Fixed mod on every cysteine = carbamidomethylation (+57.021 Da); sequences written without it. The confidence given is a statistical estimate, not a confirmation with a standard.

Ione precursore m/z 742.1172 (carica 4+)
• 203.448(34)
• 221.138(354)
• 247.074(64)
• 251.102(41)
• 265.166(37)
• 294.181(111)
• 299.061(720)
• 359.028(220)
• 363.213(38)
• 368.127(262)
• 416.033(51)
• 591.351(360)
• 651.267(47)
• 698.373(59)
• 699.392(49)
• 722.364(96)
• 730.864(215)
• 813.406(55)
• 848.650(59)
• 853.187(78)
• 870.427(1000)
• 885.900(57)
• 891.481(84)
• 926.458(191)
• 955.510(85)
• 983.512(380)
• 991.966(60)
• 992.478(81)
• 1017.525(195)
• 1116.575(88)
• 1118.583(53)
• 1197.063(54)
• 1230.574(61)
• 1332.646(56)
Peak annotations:
294.181  y2 +FK
591.351  y5 +PSI
1017.525  y9
1116.575  y10 +V
1332.646  y12 +ES
730.864  y13^2+ +Q
926.458  y16^2+ +DYL
991.966  y17^2+ +M
698.373  b6
813.406  b7 +N[+0.9840]
870.427  b8 +G
983.512  b9 +I
722.364  y13-NH3^2+
955.510  a9
247.074  MD internal
Suggested sequence: ELRDALN[+0.9840]GIMDYLQESVGTHMPSIFK (confidence 85%)
PTMs: deamidation on N7
Precursor mass error: +1.2 ppm
Bond coverage: 11 of 25
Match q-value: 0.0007
Residues whose order the peaks leave open: E1-L6, D11-L13, E15-S16, G18-M21, P22-I24, F25-K26

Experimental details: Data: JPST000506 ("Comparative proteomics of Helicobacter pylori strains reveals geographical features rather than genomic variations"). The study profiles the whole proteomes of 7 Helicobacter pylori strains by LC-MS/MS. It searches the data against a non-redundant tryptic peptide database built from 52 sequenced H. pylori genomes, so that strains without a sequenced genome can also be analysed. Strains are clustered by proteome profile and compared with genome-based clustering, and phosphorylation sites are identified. Sample details: organism: Helicobacter pylori. Proteins were digested with trypsin.